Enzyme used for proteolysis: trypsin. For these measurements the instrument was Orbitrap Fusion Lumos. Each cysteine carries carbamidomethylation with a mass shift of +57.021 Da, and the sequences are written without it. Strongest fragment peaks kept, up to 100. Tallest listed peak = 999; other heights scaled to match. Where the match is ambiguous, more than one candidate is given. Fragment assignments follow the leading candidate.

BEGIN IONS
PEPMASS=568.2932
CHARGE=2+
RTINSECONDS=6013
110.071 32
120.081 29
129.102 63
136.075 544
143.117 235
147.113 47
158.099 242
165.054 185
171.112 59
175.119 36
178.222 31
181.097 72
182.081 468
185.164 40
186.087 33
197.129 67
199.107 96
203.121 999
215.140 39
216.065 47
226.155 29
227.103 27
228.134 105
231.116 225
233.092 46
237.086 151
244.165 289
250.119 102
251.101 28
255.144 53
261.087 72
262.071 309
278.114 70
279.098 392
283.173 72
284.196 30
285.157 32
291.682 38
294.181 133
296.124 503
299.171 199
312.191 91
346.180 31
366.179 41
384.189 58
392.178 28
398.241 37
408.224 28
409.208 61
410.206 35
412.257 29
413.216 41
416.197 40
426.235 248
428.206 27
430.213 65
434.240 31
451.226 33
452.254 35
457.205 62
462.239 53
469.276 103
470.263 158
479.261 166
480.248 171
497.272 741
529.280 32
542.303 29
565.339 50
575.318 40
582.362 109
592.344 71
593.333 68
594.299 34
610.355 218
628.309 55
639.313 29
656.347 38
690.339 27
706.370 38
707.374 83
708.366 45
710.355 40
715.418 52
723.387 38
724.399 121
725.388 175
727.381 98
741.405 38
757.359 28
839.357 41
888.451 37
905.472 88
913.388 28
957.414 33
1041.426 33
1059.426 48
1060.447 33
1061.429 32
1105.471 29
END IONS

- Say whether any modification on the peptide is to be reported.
  No, none to report.

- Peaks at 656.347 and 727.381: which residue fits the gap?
  A residue mass of 71.037, that of alanine (A), matches the observed gap of 71.034.

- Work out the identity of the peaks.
  182.081 y1, 296.124 y2, 409.208 y3, 480.248 y4, 707.374 y6, 905.472 y8, 231.116 b2, 542.303 b5, 656.347 b6, 727.381 b7, 278.114 y2-H2O, 279.098 y2-NH3, 392.178 y3-NH3, 690.339 y6-NH3, 888.451 y8-NH3, 639.313 b6-NH3, 710.355 b7-NH3, 203.121 a2, 294.181 internal-PTI-H2O, 299.171 internal-INA, 312.191 internal-PTI, 412.257 internal-INAI, 413.216 internal-NAIN, 426.235 internal-PTIN, 497.272 internal-PTINA, 610.355 internal-PTINAI, 136.075 imm(Y)

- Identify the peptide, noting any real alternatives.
  MVPTINAINY 99%

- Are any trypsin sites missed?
  None.

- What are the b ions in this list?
  b2, b5, b6 and b7.

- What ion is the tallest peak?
  Assignment for m/z 203.121: a2, i.e. the first 2 residues (MV), charge 1+, minus CO.

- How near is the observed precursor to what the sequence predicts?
  Theoretical m/z 568.2944; mass error -2.2 ppm.